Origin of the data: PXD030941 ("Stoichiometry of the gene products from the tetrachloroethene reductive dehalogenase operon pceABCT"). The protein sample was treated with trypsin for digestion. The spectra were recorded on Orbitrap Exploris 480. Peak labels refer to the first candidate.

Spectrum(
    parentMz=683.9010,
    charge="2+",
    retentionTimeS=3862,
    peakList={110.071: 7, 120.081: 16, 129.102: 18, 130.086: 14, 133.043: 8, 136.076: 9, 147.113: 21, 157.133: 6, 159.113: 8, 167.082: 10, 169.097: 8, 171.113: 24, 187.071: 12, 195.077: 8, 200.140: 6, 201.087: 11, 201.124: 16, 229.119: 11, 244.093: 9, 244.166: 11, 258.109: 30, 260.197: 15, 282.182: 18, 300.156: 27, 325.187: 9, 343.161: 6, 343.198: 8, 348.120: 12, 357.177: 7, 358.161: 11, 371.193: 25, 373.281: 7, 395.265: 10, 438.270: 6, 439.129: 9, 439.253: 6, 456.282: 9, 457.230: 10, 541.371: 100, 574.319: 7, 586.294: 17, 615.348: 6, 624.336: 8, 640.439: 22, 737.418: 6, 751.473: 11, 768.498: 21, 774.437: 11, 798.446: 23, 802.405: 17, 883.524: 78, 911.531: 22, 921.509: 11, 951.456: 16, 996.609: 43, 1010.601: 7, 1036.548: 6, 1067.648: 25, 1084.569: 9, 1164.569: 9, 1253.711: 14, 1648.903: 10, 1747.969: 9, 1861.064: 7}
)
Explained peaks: [(147.11, "y1"), (260.20, "y2"), (373.28, "y3"), (541.37, "y5"), (640.44, "y6"), (768.50, "y7"), (883.52, "y8"), (996.61, "y9"), (1067.65, "y10"), (1253.71, "y12"), (171.11, "b2"), (300.16, "b3"), (371.19, "b4"), (129.10, "y1-H2O"), (130.09, "y1-NH3"), (751.47, "y7-NH3"), (343.20, "a4"), (169.10, "internal-PA"), (187.07, "internal-GE"), (201.09, "internal-EA"), (201.12, "internal-LD-CO"), (229.12, "internal-LD"), (244.09, "internal-DQ"), (258.11, "internal-GEA"), (282.18, "internal-PAI"), (325.19, "internal-QVP"), (343.16, "internal-DQV"), (357.18, "internal-LDQ"), (395.27, "internal-PAII")]
Rank 1: LGEALDQVPAIIK
Estimated probability: 0.99
Other contenders: none close
Mods: none
Explained intensity: 64%
Bonds covered: 11 of 12
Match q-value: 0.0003
Measured neutral mass: 1365.787 Da
Residues the ladder does not order: P9-A10